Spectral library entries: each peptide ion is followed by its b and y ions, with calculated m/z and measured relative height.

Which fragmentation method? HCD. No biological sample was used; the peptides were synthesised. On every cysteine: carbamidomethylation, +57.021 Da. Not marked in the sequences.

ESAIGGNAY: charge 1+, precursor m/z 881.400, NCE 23
- 217.082:20 = b2
- 253.118:40 = y2
- 288.119:170 = b3
- 367.161:80 = y3
- 401.203:150 = b4
- 424.183:70 = y4
- 458.225:130 = b5
- 481.204:549 = y5
- 515.246:120 = b6
- 594.288:450 = y6
- 629.289:300 = b7
- 665.325:280 = y7
- 700.326:999 = b8
- 752.357:20 = y8

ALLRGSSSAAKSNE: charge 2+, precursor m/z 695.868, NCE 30
- 148.060:20 = y1
- 185.128:40 = b2
- 262.103:80 = y2
- 349.135:140 = y3
- 422.238:20 = b9²⁺
- 454.314:50 = b4
- 457.756:30 = b10²⁺
- 477.230:240 = y4
- 511.335:10 = b5
- 521.804:80 = b11²⁺
- 548.267:80 = y5
- 565.320:490 = b12²⁺
- 598.367:30 = b6
- 603.807:30 = y12²⁺
- 619.305:20 = y6
- 622.341:330 = b13²⁺
- 660.349:10 = y13²⁺
- 685.399:50 = b7
- 706.337:10 = y7
- 772.431:90 = b8
- 843.468:360 = b9
- 914.505:999 = b10
- 937.422:40 = y10
- 1042.600:360 = b11
- 1129.632:50 = b12
- 1206.607:20 = y12

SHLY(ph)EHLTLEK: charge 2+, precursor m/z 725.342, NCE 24
- 147.113:160 = y1
- 225.098:999 = b2
- 276.155:150 = y2
- 338.182:500 = b3
- 389.239:70 = y3
- 490.287:250 = y4
- 531.226:50 = b8²⁺
- 587.768:50 = b9²⁺
- 603.371:60 = y5
- 613.297:140 = y9²⁺
- 652.290:599 = b10²⁺
- 681.826:310 = y10²⁺
- 710.255:60 = b5
- 740.430:150 = y6
- 847.313:120 = b6
- 869.473:70 = y7
- 960.398:220 = b7
- 1061.445:50 = b8
- 1112.502:549 = y8
- 1174.529:130 = b9
- 1225.586:819 = y9
- 1303.572:160 = b10

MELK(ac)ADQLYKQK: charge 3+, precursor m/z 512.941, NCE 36
- 147.113:310 = y1
- 261.090:999 = b2
- 275.171:480 = y2
- 283.668:50 = y4²⁺
- 308.162:20 = b5²⁺
- 340.211:40 = y5²⁺
- 365.676:40 = b6²⁺
- 374.174:100 = b3
- 403.266:639 = y3
- 404.240:60 = y6²⁺
- 461.753:100 = y7²⁺
- 497.272:250 = y8²⁺
- 544.280:170 = b4
- 566.330:869 = y4
- 582.325:709 = y9²⁺
- 615.317:60 = b5
- 638.867:290 = y10²⁺
- 679.414:420 = y5
- 703.388:90 = y11²⁺
- 730.344:70 = b6
- 807.472:290 = y6
- 922.499:470 = y7
- 993.536:969 = y8
- 1163.642:170 = y9

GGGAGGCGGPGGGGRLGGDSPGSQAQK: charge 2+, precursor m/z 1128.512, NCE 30
- 275.171:130 = y2
- 346.208:270 = y3
- 474.267:50 = y4
- 561.299:60 = y5
- 715.373:470 = y7
- 802.405:999 = y8
- 813.403:60 = y18²⁺
- 870.425:120 = y20²⁺
- 891.882:40 = b23²⁺
- 955.912:60 = b24²⁺
- 978.951:60 = y22²⁺
- 991.430:140 = b25²⁺
- 1007.461:190 = y23²⁺
- 1031.475:120 = y11
- 1042.980:100 = y24²⁺
- 1055.459:220 = b26²⁺
- 1071.491:110 = y25²⁺
- 1112.465:100 = b15
- 1144.559:60 = y12
- 1225.549:40 = b16
- 1282.571:50 = b17
- 1454.619:619 = b19
- 1541.651:220 = b20